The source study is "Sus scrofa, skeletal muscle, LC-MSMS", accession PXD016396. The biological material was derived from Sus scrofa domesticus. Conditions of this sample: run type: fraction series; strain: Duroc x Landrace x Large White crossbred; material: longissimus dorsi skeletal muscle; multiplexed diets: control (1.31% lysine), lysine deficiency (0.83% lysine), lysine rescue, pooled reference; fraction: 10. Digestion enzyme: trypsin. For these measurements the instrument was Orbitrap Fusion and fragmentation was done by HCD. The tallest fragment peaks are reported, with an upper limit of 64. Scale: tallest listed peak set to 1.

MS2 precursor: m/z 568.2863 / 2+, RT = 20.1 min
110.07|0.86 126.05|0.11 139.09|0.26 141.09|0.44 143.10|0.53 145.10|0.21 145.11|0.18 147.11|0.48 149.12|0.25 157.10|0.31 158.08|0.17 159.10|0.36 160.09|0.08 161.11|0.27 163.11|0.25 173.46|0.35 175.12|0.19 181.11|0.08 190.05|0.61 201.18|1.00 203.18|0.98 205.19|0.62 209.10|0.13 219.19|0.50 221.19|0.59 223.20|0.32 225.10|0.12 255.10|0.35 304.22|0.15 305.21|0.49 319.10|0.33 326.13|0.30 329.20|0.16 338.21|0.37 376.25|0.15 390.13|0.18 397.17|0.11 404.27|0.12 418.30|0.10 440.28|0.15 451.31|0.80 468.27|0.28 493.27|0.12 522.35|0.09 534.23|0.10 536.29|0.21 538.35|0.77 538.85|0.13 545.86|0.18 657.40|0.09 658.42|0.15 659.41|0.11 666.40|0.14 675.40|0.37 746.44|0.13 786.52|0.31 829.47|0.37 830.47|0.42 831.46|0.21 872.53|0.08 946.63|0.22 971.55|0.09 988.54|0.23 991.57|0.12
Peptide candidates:
1. (+42.01)-M(+15.99)EAAHSK(+304.21)	very high, 99%
Mods: acetylation on the N-terminus, oxidation on M1 and an iTRAQ 8-plex tag on K7
Error: -5.8 ppm
Share of listed intensity explained: 27%
Bond coverage: 6 of 6
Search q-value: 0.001
Precursor neutral mass: 1134.558 Da
Residues the ladder does not order: none
Peak labels:
110.07|0.86 [immonium H] 126.05|0.11 [n/a] 139.09|0.26 [n/a] 141.09|0.44 [n/a] 143.10|0.53 [n/a] 145.10|0.21 [n/a] 145.11|0.18 [n/a] 147.11|0.48 [n/a] 149.12|0.25 [n/a] 157.10|0.31 [n/a] 158.08|0.17 [n/a] 159.10|0.36 [n/a] 160.09|0.08 [n/a] 161.11|0.27 [n/a] 163.11|0.25 [n/a] 173.46|0.35 [n/a] 175.12|0.19 [n/a] 181.11|0.08 [n/a] 190.05|0.61 [b1+] 201.18|1.00 [n/a] 203.18|0.98 [n/a] 205.19|0.62 [n/a] 209.10|0.13 [n/a] 219.19|0.50 [n/a] 221.19|0.59 [n/a] 223.20|0.32 [n/a] 225.10|0.12 [n/a] 255.10|0.35 [b2-CH4SO+] 304.22|0.15 [n/a] 305.21|0.49 [n/a] 319.10|0.33 [b2+] 326.13|0.30 [b3-CH4SO+] 329.20|0.16 [n/a] 338.21|0.37 [n/a] 376.25|0.15 [n/a] 390.13|0.18 [b3+] 397.17|0.11 [b4-CH4SO+] 404.27|0.12 [n/a] 418.30|0.10 [n/a] 440.28|0.15 [n/a] 451.31|0.80 [y1+] 468.27|0.28 [n/a] 493.27|0.12 [n/a] 522.35|0.09 [n/a] 534.23|0.10 [n/a] 536.29|0.21 [parent-CH4SO++] 538.35|0.77 [y2+] 538.85|0.13 [n/a] 545.86|0.18 [n/a] 657.40|0.09 [y3-H2O+] 658.42|0.15 [n/a] 659.41|0.11 [n/a] 666.40|0.14 [n/a] 675.40|0.37 [y3+] 746.44|0.13 [y4+] 786.52|0.31 [n/a] 829.47|0.37 [n/a] 830.47|0.42 [n/a] 831.46|0.21 [n/a] 872.53|0.08 [n/a] 946.63|0.22 [n/a] 971.55|0.09 [n/a] 988.54|0.23 [n/a] 991.57|0.12 [n/a]